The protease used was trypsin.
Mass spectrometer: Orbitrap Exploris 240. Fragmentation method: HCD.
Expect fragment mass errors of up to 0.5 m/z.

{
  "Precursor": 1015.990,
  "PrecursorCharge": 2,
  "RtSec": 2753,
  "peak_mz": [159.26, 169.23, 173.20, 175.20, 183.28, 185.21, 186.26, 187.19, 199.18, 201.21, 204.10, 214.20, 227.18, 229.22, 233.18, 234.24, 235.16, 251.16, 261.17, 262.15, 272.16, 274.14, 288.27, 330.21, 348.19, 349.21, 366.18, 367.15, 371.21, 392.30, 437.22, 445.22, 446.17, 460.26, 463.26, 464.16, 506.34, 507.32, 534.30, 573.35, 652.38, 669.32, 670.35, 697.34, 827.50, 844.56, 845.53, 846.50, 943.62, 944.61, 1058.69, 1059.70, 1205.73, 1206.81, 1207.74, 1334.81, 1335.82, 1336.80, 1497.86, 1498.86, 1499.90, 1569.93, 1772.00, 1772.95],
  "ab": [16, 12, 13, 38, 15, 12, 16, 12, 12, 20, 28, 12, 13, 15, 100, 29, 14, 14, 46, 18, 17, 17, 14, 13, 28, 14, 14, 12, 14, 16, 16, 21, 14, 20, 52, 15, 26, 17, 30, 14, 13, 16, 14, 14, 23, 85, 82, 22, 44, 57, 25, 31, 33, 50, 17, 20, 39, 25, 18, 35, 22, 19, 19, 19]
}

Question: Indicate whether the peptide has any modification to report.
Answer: None.

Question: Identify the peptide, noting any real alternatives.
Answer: PYSDAYEFDVPSSIATLR, probability 99%

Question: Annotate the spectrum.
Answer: 175.20 [y1] | 233.18 [a2] | 261.17 [b2] | 288.27 [y2] | 330.21 [b3-H2O] | 348.19 [b3] | 445.22 [b4-H2O] | 460.26 [y4] | 463.26 [b4] | 464.16 [b4 M+1] | 506.34 [a5] | 534.30 [b5] | 573.35 [y5] | 669.32 [a6] | 697.34 [b6] | 827.50 [y8-NH3] | 844.56 [y8] | 943.62 [y9] | 1058.69 [y10] | 1205.73 [y11] | 1334.81 [y12] | 1497.86 [y13]

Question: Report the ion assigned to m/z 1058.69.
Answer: m/z 1058.69: y10, the last 10 residues (DVPSSIATLR), charge 1+.

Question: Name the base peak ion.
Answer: m/z 233.18: a2, the first 2 residues (PY), charge 1+, minus CO.